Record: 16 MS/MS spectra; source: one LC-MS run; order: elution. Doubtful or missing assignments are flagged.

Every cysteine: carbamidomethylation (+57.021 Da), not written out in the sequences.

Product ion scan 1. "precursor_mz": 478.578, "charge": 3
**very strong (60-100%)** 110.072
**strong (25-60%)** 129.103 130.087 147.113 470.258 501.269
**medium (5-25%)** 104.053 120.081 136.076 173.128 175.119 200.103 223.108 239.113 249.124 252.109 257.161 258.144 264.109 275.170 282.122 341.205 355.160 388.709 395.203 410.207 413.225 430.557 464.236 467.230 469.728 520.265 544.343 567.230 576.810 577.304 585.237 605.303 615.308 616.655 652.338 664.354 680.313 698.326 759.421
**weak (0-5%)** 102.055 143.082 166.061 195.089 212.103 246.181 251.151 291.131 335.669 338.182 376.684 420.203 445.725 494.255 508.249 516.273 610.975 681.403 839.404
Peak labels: y(1) +K 147.113 | y(2) +Q 275.170 | y(4) +PE 501.269 | y(5) +N 615.308 | y(6)++ +H 376.684 | y(7) +S 839.404 | y(7)++ 420.203 | y(9)++ +SL 520.265 | y(10)++ +L 576.810 | y(11)+++ +H 430.557 | b(2) +(carb)-TH 282.122 | b(3) +L 395.203 | b(7)++ 410.207 | b(8)++ +N 467.230 | y(1)-H2O 129.103 | y(1)-NH3 130.087 | y(2)-H2O 257.161 | y(2)-NH3 258.144 | b(2)-H2O 264.109 | b(5)-H2O 577.304 | b(6)-H2O 664.354 | internal-NP 212.103 | internal-HL 251.151 | internal-HN 252.109 | internal-HLS 338.182 | internal-PEQ 355.160 | immonium E 102.055 | immonium H 110.072
Proposed peptide: (carb)-THLSLSHNPEQK
Certainty: 99%
Competing matches: none in contention
Precursor neutral mass: 1432.712 Da

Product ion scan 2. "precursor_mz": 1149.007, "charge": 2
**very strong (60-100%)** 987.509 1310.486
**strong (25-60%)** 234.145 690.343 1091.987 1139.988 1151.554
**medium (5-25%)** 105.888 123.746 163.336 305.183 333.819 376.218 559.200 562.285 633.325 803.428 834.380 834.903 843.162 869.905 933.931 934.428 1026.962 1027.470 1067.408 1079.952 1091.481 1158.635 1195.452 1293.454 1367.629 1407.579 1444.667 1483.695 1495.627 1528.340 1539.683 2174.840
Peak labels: y(2) +SK 234.145 | y(3) +A 305.183 | y(4) +A 376.218 | y(6) +GE 562.285 | y(7) +A 633.325 | y(8) +G 690.343 | y(9) +L 803.428 | y(11) +PS 987.509 | b(6) 559.200 | b(12) 1067.408 | b(15) +KDP 1407.579
Proposed peptide: DEGEGAAGAGDHKDPSLGAGEAASK
Certainty: 90%
Competing matches: none in contention
Precursor neutral mass: 2295.999 Da

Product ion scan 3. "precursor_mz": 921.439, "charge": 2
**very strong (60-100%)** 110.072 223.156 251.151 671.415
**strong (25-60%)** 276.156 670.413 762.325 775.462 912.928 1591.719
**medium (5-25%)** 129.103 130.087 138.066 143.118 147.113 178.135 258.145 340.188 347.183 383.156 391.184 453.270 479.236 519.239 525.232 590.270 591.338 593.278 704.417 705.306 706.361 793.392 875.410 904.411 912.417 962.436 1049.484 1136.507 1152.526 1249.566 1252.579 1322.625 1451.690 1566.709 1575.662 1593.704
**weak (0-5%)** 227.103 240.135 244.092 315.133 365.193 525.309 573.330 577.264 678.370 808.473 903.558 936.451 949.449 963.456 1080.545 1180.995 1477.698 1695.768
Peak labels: y(1) +K 147.113 | y(2) +E 276.156 | y(3) +D 391.184 | y(4) +Q 519.239 | y(5) +A 590.270 | y(6) +D 705.306 | y(7) +G 762.325 | y(8) +L 875.410 | y(9) +S 962.436 | y(10) +S 1049.484 | y(10)++ 525.232 | y(11) +S 1136.507 | y(14) +NNL 1477.698 | y(15) +N 1591.719 | b(2) +HI 251.151 | b(3) +N 365.193 | b(4) +N 479.236 | b(5) +N 593.278 | b(6) +L 706.361 | b(7) +S 793.392 | b(10) +SSL 1080.545 | b(12) +GD 1252.579 | b(14) +AQ 1451.690 | b(15) +D 1566.709 | b(16) +E 1695.768 | y(1)-H2O 129.103 | y(1)-NH3 130.087 | y(2)-H2O 258.145 | b(3)-H2O 347.183 | b(9)-H2O 949.449 | a(2) 223.156 | a(6) 678.370 | p-H2O++ 912.417 | p-NH3++ 912.928 | internal-QD 244.092 | immonium H 110.072
Proposed peptide: HINNNLSSSLGDAQDEK
Certainty: 99%
Competing matches: none in contention
Precursor neutral mass: 1840.863 Da

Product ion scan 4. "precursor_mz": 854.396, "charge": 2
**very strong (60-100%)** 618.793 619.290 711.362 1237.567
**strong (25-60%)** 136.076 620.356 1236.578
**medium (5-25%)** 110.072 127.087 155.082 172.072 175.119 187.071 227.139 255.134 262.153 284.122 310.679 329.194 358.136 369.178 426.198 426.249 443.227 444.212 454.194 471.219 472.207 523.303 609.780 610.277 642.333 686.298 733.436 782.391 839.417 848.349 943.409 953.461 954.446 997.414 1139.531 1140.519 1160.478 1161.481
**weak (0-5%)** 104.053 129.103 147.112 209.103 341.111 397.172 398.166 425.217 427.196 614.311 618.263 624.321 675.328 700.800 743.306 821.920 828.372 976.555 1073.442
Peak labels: y(1) +R 175.119 | y(3) +GP 329.194 | y(6) +GPM 614.311 | y(7) +P 711.362 | y(8) +A 782.391 | y(9) +G 839.417 | y(10) +N 953.461 | y(12) +GE 1139.531 | y(13) +P 1236.578 | y(13)++ 618.793 | y(14)++ +L 675.328 | b(2) +GE 187.071 | b(5) +N(deam)GL 472.207 | b(11) 997.414 | y(13)-H2O++ 609.780 | y(13)-NH3++ 610.277 | b(4)-H2O 341.111 | b(5)-H2O 454.194 | a(5) 444.212 | internal-PGE 284.122 | internal-GENG 358.136 | internal-PGEN 398.166 | immonium M 104.053 | y(13)++ 13C 619.290
Proposed peptide: GEN(deam)GLPGENGAPGPMGPR
Certainty: 65%
Competing matches: GENGLPGEN(deam)GAPGPMGPR (30%)
These differ only in where the modification sits.
Precursor neutral mass: 1706.777 Da

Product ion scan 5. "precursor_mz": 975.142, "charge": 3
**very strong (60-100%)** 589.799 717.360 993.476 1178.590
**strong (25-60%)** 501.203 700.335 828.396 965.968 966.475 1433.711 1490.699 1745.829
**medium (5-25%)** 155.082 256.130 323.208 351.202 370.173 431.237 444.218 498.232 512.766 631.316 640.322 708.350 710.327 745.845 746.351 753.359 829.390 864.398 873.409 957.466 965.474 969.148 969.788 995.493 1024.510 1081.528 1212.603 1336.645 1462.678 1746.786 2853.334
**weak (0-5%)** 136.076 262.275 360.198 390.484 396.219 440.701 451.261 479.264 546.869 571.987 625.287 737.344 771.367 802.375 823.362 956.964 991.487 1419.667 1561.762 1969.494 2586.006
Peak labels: y(3) +GQR 360.198 | y(4) +A 431.237 | y(7) +PGD 700.335 | y(8) +A 771.367 | y(9) +G 828.396 | y(11) +PV 1024.510 | y(11)++ 512.766 | y(12) +G 1081.528 | y(13) +P 1178.590 | y(13)++ 589.799 | y(14)++ +T 640.322 | y(15) +G 1336.645 | y(16) +P 1433.711 | y(16)++ 717.360 | y(18) +GA 1561.762 | y(22)++ 965.968 | b(5) 501.203 | b(9) 823.362 | b(10)++ +G 440.701 | b(11) +L 993.476 | b(16) 1419.667 | b(16)++ 710.327 | b(17) +A 1490.699 | b(17)++ 745.845 | b(20) +PGT 1745.829 | b(20)++ 873.409 | y(8)-H2O 753.359 | y(14)-H2O++ 631.316 | y(16)-H2O++ 708.350 | y(22)-H2O++ 956.964 | y(22)-NH3++ 957.466 | b(17)-NH3++ 737.344 | b(20)-H2O++ 864.398 | a(11) 965.474 | p-H2O+++ 969.148 | internal-PG 155.082 | internal-PGT 256.130 | internal-PGPV 351.202 | internal-PGSQ 370.173 | internal-PGPVGA 479.264 | internal-PGSQGA 498.232 | b(17)++ 13C 746.351 | y(22)++ 13C 966.475
Proposed peptide: GDRGDPGPAGLPGSQGAPGTPGPVGAPGDAGQR
Certainty: 99%
Competing matches: none in contention
Precursor neutral mass: 2922.404 Da

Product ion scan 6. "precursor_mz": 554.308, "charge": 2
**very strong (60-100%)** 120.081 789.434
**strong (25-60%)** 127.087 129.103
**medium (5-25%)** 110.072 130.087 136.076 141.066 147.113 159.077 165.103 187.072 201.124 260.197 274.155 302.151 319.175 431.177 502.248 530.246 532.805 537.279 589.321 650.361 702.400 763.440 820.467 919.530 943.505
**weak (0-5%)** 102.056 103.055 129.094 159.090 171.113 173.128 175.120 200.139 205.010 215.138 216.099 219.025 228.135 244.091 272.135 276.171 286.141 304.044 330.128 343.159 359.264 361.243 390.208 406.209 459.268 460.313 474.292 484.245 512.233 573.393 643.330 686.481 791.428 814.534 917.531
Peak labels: y(1) +K 147.113 | y(2) +I 260.197 | y(3) +V 359.264 | y(4) +D 474.292 | y(5) +D 589.321 | y(6) +L 702.400 | y(7) +S 789.434 | y(8) +K 917.531 | y(8)++ 459.268 | b(2) +(carb)-FK 319.175 | b(3) +S 406.209 | y(1)-H2O 129.103 | y(1)-NH3 130.087 | b(2)-NH3 302.151 | internal-SL-CO 173.128 | internal-SL 201.124 | internal-DDV 330.128 | internal-SLDD 431.177 | immonium F 120.081
Proposed peptide: (carb)-FKSLDDVIK
Certainty: 99%
Competing matches: none in contention
Precursor neutral mass: 1106.601 Da

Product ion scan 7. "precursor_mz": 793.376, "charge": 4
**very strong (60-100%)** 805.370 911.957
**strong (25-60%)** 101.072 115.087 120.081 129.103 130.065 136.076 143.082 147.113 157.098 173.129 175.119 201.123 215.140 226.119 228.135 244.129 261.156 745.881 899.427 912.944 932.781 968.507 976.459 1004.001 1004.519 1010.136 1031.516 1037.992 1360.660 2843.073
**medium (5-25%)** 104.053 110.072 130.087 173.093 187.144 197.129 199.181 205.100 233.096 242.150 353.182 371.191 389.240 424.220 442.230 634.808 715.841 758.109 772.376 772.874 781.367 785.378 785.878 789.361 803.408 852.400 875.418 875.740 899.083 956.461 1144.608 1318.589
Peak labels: y(1) +K 147.113 | y(2) +N 261.156 | y(10)++ 634.808 | y(13)++ +PED 805.370 | y(23)+++ 875.418 | y(24)+++ +A 899.083 | y(25)+++ +T 932.781 | y(26)+++ +M 976.459 | y(27)+++ +T 1010.136 | b(2) +AA 143.082 | b(3) +T 244.129 | b(16)++ 781.367 | y(1)-H2O 129.103 | y(1)-NH3 130.087 | b(3)-H2O 226.119 | b(16)-H2O++ 772.376 | a(2) 115.087 | immonium M 104.053 | immonium H 110.072 | immonium F 120.081 | b(16)-H2O++ 13C 772.874
Proposed peptide: AATMTAAGHHAEVVVDPEDERAIEMFMNK
Certainty: 90%
Competing matches: none in contention
Precursor neutral mass: 3169.475 Da

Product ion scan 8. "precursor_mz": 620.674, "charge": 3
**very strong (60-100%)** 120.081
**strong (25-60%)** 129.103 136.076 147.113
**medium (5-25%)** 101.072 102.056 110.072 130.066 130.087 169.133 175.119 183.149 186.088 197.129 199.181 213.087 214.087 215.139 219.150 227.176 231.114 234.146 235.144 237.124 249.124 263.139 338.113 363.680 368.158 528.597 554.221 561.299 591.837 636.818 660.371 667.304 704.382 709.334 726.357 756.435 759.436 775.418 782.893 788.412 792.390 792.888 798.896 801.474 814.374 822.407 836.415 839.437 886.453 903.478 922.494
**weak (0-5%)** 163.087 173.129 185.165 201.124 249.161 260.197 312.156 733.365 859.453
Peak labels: y(1) +K 147.113 | y(5) 561.299 | y(6) +V 660.371 | y(7) +V 759.436 | y(8) +Y 922.494 | b(6) 726.357 | b(7) +L 839.437 | y(1)-H2O 129.103 | y(1)-NH3 130.087 | y(2)-NH3 201.124 | b(3)-NH3 368.158 | b(6)-NH3 709.334 | b(7)-NH3 822.407 | a(1) 101.072 | immonium Y 136.076
Proposed peptide: QQQLNNLVYVVTNQAK
Certainty: 90%
Competing matches: none in contention
Precursor neutral mass: 1859.000 Da

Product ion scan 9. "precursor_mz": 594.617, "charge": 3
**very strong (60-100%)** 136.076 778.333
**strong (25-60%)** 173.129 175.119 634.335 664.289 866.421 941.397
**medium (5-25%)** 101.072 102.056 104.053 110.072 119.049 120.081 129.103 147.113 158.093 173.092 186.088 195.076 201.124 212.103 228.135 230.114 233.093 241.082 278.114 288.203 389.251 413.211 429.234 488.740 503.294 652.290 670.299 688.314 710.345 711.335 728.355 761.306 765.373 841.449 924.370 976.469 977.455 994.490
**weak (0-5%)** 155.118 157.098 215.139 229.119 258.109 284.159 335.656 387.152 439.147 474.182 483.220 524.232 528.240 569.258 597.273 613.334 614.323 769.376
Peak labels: y(1) +R 175.119 | y(2) +L 288.203 | y(3) +T 389.251 | y(4) +N 503.294 | y(5) +M 634.335 | y(6) +M 765.373 | y(7) +T 866.421 | y(8) +Q 994.490 | b(2) +QE 258.109 | b(3) +E 387.152 | b(4) +S 474.182 | b(6) +IT 688.314 | y(1)-NH3 158.093 | y(8)-H2O 976.469 | y(8)-NH3 977.455 | y(8)-H2O++ 488.740 | b(2)-NH3 241.082 | b(5)-H2O 569.258 | b(6)-H2O 670.299 | b(7)-H2O 769.376 | a(1) 101.072 | a(2) 230.114 | immonium E 102.056 | immonium M 104.053
Proposed peptide: QEESITVQTMMNTLR selected as M+1
Certainty: 90%
Competing matches: none in contention
Precursor neutral mass: 1780.829 Da (M+1 peak)

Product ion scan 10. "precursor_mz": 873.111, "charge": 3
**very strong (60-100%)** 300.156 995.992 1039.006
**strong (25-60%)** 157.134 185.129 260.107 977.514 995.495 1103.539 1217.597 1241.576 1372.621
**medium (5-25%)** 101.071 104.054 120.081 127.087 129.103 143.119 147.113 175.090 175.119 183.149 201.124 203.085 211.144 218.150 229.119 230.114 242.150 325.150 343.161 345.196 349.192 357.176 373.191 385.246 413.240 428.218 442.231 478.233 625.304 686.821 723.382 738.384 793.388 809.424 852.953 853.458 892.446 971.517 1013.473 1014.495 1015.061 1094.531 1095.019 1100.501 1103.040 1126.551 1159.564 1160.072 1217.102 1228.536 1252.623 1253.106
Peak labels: y(1) +K 147.113 | y(2) +A 218.150 | y(3) +M 349.192 | y(4) +E 478.233 | y(5) +F 625.304 | y(6) +L 738.384 | y(7) +A 809.424 | y(9) +PA 977.514 | y(18)++ 995.495 | y(19)++ +S 1039.006 | y(20)++ +Q 1103.040 | y(22)++ +DL 1217.102 | y(23)++ +A 1252.623 | b(2) +IA 185.129 | b(3) +D 300.156 | b(4) +L 413.240 | y(1)-H2O 129.103 | y(2)-NH3 201.124 | y(20)-NH3++ 1094.531 | b(21)-NH3++ 1126.551 | a(2) 157.134 | a(4) 385.246 | internal-MA-CO 175.090 | internal-PL-CO 183.149 | internal-MA 203.085 | internal-PL 211.144 | internal-DL 229.119 | internal-LQ 242.150 | internal-DLQ 357.176 | immonium Q 101.071 | immonium M 104.054 | immonium F 120.081 | y(18)++ 13C 995.992 | y(20)++ 13C 1103.539 | y(22)++ 13C 1217.597
Proposed peptide: IADLQSPLFRGPDDDPAALFEMAK
Certainty: 99%
Competing matches: none in contention
Precursor neutral mass: 2616.311 Da

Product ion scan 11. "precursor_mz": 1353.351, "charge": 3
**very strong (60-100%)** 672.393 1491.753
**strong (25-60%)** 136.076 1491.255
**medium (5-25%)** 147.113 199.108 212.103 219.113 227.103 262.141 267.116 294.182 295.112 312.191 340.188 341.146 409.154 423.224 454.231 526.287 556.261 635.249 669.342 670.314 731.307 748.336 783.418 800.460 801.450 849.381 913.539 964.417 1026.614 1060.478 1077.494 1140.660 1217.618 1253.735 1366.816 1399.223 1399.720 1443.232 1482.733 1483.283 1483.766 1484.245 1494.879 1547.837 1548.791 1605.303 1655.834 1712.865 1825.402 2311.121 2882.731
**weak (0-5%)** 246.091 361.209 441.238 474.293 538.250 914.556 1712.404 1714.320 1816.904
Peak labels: y(1) +K 147.113 | y(2) +D 262.141 | y(3) +V 361.209 | y(4) +L 474.293 | y(6) +PT 672.393 | y(7) +Q 800.460 | y(8) +L 913.539 | y(9) +L 1026.614 | y(10) +N 1140.660 | y(11) +L 1253.735 | y(12) +L 1366.816 | y(13) +Q 1494.879 | y(24)++ 1399.223 | y(26)++ +PS 1491.255 | y(27)++ +L 1547.837 | y(28)++ +D 1605.303 | y(29)++ +T 1655.834 | y(30)++ +L 1712.404 | y(32)++ +PE 1825.402 | b(2) +YM 295.112 | b(3) +N 409.154 | b(5) +PE 635.249 | b(6) +L 748.336 | b(7) +T 849.381 | b(8) +D 964.417 | b(9) +L 1077.494 | y(7)-NH3 783.418 | y(26)-NH3++ 1482.733 | y(32)-NH3++ 1816.904 | b(6)-NH3 731.307 | b(9)-NH3 1060.478 | a(2) 267.116 | internal-PT 199.108 | internal-NP 212.103 | internal-PE 227.103 | internal-MN 246.091 | internal-PTL-H2O 294.182 | internal-PTL 312.191 | internal-PEL 340.188 | internal-NPE 341.146 | internal-PELT 441.238 | internal-NPEL 454.231 | internal-PTLVD 526.287 | internal-PELTD 556.261 | internal-PELTDL 669.342 | immonium Y 136.076 | y(24)++ 13C 1399.720 | y(26)++ 13C 1491.753
Proposed peptide: YMNPELTDLPSPSFENAHDEYLQLLNLLQPTLVDK
Certainty: 99%
Competing matches: none in contention
Precursor neutral mass: 4057.031 Da

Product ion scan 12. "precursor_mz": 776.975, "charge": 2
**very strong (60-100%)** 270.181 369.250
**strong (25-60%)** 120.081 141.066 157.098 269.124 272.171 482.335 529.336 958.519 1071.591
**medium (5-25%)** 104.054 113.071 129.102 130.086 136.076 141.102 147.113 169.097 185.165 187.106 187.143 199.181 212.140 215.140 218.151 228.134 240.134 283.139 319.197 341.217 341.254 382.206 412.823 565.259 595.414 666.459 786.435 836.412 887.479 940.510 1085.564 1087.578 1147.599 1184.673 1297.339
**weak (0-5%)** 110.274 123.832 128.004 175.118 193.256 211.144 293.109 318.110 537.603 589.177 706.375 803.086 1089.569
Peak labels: y(1) +K 147.113 | y(2) +A 218.151 | y(3) +T 319.197 | y(5) +PL 529.336 | y(7) +EQ 786.435 | y(8) +T 887.479 | y(9) +A 958.519 | y(10) +L 1071.591 | y(11) +I 1184.673 | b(1) +(carb)-L 157.098 | b(2) +L 270.181 | b(3) +V 369.250 | b(4) +I 482.335 | b(5) +L 595.414 | b(6) +A 666.459 | y(1)-NH3 130.086 | y(9)-H2O 940.510 | a(1) 129.102 | a(3) 341.254 | internal-LT-CO 187.143 | internal-PL 211.144 | internal-LT 215.140
Proposed peptide: (carb)-LLVILATEQPLTAK
Certainty: 99%
Competing matches: none in contention
Precursor neutral mass: 1551.935 Da

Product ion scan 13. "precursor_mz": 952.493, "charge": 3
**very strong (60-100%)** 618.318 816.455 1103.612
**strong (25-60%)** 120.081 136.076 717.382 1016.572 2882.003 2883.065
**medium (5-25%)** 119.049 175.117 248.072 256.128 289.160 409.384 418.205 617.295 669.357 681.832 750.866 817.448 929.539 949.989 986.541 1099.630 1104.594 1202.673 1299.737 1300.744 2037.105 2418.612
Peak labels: y(1) +R 175.117 | y(2) +N 289.160 | y(3) +E 418.205 | y(5) +SL 618.318 | y(6) +V 717.382 | y(7) +V 816.455 | y(8) +I 929.539 | y(9) +S 1016.572 | y(10) +S 1103.612 | y(11) +V 1202.673 | b(2) +SC 248.072 | immonium Y 136.076
Proposed peptide: SCVSNIESTLSALQYVSSIVVSLENR
Certainty: 90%
Competing matches: none in contention
Precursor neutral mass: 2854.457 Da

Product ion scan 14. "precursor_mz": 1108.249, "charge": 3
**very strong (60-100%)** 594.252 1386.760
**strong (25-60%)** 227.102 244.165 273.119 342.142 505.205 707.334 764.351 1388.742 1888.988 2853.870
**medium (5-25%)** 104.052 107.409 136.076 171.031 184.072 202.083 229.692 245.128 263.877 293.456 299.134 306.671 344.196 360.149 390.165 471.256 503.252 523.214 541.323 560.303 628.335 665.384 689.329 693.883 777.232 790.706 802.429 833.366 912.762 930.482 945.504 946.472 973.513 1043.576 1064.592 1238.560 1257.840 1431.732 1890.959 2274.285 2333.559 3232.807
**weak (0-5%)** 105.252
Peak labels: y(2) +PK 244.165 | y(5) +TSQ 560.303 | y(7) +EI 802.429 | y(8) +Q 930.482 | y(9) +L 1043.576 | y(12) +PFV 1386.760 | y(12)++ 693.883 | y(16) 1888.988 | b(2) +(carb)-SA 202.083 | b(3) +A 273.119 | b(4) +S 360.149 | b(5) +Y 523.214 | b(6) +A 594.252 | b(7) +L 707.334 | b(8) +G 764.351 | b(2)-H2O 184.072 | b(4)-H2O 342.142 | b(5)-H2O 505.205 | b(7)-H2O 689.329 | internal-PE 227.102 | internal-PF 245.128 | internal-PFV 344.196 | internal-PEY 390.165 | internal-LPEY 503.252 | immonium Y 136.076
Proposed peptide: (carb)-SAASYALGSISVGNLPEYLPFVLQEITSQPK
Certainty: 90%
Competing matches: none in contention
Precursor neutral mass: 3321.725 Da

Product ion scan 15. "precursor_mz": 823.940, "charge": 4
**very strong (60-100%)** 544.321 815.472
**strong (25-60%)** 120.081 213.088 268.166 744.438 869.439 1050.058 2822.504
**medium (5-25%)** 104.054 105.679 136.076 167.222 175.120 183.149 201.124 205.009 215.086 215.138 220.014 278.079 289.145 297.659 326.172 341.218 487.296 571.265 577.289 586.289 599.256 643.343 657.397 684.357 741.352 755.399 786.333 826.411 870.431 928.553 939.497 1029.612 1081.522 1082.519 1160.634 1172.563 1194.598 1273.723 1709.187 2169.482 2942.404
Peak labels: y(1) +R 175.120 | y(5) 487.296 | y(6) +G 544.321 | y(7) +I 657.397 | y(8) +S 744.438 | y(9) +A 815.472 | y(10) +L 928.553 | y(11) +T 1029.612 | y(12) +M 1160.634 | y(13) +L 1273.723 | y(21)++ 1050.058 | b(5) 571.265 | b(6) +L 684.357 | b(7) +A 755.399 | b(8) +N 869.439 | b(10) +PD 1081.522 | b(11) +I 1194.598 | a(2) 215.138 | internal-SI 201.124 | internal-PD 213.088 | internal-PLG 268.166 | internal-PDI 326.172 | internal-IGGL 341.218 | immonium M 104.054 | immonium F 120.081
Proposed peptide: IEEAQLANPDIPLGPAENFLMTLASIGGLAAR
Certainty: 99%
Competing matches: none in contention
Precursor neutral mass: 3291.731 Da

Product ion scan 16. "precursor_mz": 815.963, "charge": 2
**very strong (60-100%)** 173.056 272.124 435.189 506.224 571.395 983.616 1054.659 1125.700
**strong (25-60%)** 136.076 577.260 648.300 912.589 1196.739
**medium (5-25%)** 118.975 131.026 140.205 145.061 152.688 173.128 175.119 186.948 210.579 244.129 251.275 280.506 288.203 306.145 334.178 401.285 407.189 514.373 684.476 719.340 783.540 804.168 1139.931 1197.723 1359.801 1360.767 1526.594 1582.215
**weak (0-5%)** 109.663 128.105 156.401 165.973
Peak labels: y(1) +R 175.119 | y(2) +L 288.203 | y(3) +I 401.285 | y(4) +L 514.373 | y(5) +G 571.395 | y(6) +L 684.476 | y(7) +V 783.540 | y(8) +E 912.589 | y(9) +A 983.616 | y(10) +A 1054.659 | y(11) +A 1125.700 | y(12) +A 1196.739 | y(13) +Y 1359.801 | b(1) +(carb)-E 173.056 | b(2) +V 272.124 | b(3) +Y 435.189 | b(4) +A 506.224 | b(5) +A 577.260 | b(6) +A 648.300 | b(7) +A 719.340 | a(1) 145.061 | a(2) 244.129 | a(3) 407.189 | internal-YAA 306.145 | internal-VYA 334.178 | immonium Y 136.076
Proposed peptide: (carb)-EVYAAAAEVLGLILR
Certainty: 99%
Competing matches: none in contention
Precursor neutral mass: 1629.911 Da

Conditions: Source species: Homo sapiens. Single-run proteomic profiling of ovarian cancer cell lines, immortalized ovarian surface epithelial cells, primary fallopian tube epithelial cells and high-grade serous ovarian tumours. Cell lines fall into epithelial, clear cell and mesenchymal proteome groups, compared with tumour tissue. Recorded for this sample: material: cell line; strain: TOV112D. Digestion was done with trypsin. The experiment used HCD for fragmentation.